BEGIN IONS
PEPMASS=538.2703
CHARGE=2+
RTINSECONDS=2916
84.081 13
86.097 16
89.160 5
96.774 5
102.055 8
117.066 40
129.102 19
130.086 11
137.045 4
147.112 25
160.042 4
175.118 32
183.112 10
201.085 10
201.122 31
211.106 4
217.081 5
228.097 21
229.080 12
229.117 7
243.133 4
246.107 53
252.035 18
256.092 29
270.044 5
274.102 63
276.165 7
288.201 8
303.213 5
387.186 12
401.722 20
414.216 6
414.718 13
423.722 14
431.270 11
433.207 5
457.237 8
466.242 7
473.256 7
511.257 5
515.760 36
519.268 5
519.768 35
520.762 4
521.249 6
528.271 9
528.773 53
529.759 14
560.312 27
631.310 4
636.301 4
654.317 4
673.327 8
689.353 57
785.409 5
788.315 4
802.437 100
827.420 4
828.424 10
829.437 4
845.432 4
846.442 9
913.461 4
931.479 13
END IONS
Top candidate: (cam)-SELEEQKR
Estimated confidence: likely
Ion assignments:
ion	m/z
imm. K-NH3	84.081
imm. L/I	86.097
imm. E	102.055
a1	117.066
y1	175.118
int(EL)	243.133
a2	246.107
b2-H2O	256.092
b2	274.102
y2	303.213
b3	387.186
y6^2	401.722
y3	431.270
y7-H2O^2	457.237
y7^2	466.242
parent-NH3^2	529.759
y4	560.312
y5	689.353
y6-NH3	785.409
y6	802.437
y7-H2O	913.461
y7	931.479

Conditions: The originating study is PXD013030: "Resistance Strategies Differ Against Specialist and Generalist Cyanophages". Sample conditions: organism: Synechococcus; treatment: cyanophage infection. The sample was digested using trypsin. The instrument was Q Exactive, and the fragmentation method was HCD.